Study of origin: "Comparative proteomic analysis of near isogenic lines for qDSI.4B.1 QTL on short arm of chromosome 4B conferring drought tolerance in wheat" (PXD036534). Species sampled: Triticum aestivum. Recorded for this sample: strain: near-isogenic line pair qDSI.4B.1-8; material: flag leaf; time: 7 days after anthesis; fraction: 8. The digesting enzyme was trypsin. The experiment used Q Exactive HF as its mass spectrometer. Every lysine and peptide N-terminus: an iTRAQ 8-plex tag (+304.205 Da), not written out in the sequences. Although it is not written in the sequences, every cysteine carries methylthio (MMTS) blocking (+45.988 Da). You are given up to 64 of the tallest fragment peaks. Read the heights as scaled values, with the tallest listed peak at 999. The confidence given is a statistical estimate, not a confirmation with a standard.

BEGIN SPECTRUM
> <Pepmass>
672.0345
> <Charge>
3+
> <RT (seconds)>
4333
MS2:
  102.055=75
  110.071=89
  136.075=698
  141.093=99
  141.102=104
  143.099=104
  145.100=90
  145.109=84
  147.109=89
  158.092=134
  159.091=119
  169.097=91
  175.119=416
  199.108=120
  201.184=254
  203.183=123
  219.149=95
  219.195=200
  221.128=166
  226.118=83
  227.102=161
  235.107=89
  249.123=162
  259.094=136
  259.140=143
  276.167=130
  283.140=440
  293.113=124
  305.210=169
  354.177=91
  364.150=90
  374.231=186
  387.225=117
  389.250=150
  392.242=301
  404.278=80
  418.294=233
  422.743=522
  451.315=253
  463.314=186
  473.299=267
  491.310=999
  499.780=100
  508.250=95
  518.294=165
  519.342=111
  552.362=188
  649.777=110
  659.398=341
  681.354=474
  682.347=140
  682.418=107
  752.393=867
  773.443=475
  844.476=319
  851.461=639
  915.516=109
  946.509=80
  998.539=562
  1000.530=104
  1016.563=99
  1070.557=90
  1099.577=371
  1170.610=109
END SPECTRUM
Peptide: SVPANAATFVAYEITR
Probability correct: 99%
Elemental formula: C84[13C]7H144N23[15N]O27; Calculated mass: 2013.0838 Da; Intensity explained: 69%; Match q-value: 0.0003; Precursor neutral mass: 2013.082 Da; Order not fixed by the main ion series: P3-A4
Assigned peaks: 175.119 y1; 276.167 y2; 389.250 y3; 518.294 y4; 681.354 y5; 752.393 y6; 851.461 y7; 998.539 y8; 1099.577 y9; 1170.610 y10; 392.242 b1; 491.310 b2; 659.398 b4; 773.443 b5; 844.476 b6; 915.516 b7; 1016.563 b8; 158.092 y1-NH3; 259.140 y2-NH3; 473.299 b2-H2O; 463.314 a2; 141.102 internal-PA-CO; 169.097 internal-PA; 221.128 internal-TF-CO; 235.107 internal-AY; 249.123 internal-TF; 283.140 internal-PAN; 293.113 internal-YE; 354.177 internal-PANA; 364.150 internal-AYE; 102.055 imm E; 136.075 imm Y; 305.210 cleaved tag